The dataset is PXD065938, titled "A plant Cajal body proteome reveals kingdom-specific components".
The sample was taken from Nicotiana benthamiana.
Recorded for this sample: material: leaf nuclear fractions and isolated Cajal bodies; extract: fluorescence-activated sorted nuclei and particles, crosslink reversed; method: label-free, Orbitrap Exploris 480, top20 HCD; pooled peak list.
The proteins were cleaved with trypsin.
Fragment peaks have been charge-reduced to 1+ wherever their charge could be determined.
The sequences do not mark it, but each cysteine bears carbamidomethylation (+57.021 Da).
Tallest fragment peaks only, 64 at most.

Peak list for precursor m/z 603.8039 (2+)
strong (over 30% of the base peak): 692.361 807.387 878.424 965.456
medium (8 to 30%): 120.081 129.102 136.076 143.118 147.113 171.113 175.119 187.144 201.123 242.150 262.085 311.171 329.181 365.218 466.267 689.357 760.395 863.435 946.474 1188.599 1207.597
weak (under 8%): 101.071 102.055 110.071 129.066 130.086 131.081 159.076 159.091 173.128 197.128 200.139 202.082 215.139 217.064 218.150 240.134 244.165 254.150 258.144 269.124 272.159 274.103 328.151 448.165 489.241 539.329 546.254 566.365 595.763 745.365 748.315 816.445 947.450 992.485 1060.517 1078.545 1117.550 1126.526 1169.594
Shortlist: {"QISAMVDESVK": "99%"}
Modifications: none; Precursor neutral mass: 1205.593 Da
Assignments:
y1: 147.11
y7: 807.39
y8: 878.42
y9: 965.46
y10: 1078.55
b2: 242.15
b3: 329.18
b7: 745.37
b10: 1060.52
y1-H2O: 129.10
y1-NH3: 130.09
y9-H2O: 947.45
b3-H2O: 311.17
a1: 101.07
ISA-H2O internal: 254.15
ISA internal: 272.16
Imm-E: 102.06